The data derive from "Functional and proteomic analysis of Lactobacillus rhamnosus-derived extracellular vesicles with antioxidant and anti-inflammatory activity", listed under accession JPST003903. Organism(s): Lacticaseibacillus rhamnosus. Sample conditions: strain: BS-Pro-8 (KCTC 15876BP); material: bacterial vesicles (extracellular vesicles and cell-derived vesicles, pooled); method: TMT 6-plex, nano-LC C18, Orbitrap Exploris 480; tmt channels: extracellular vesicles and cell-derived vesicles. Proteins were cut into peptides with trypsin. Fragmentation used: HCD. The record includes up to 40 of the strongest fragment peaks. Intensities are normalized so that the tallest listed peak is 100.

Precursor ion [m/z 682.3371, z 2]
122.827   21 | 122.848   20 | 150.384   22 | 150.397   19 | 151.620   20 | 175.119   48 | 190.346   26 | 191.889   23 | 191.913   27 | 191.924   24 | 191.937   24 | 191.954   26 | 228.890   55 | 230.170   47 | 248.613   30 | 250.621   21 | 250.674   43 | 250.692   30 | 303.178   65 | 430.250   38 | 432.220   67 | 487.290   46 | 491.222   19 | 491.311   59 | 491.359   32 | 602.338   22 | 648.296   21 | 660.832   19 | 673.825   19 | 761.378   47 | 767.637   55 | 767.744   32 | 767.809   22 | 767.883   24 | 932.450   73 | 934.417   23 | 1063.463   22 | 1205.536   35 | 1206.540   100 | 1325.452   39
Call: [TMT6plex]-AEATNTDEQR
Estimated confidence: very high, 99%
Elemental formula: C51[13C]4H91N16[15N]O23
Theoretical neutral mass: 1362.6578 Da
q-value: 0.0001
Protein: Preprotein translocase subunit YajC (yajC, A0AAP8J0H5)
Location: 94-103
Precursor neutral mass: 1362.660 Da
Fragment annotation: 932.450 -> b7, 432.220 -> y3, 303.178 -> y2, 175.119 -> y1, 230.170 -> intact tag, 430.250 -> b2, 934.417 -> y8, 1063.463 -> y9, 602.338 -> b4, 648.296 -> y5, 673.825 -> precursor-NH3^2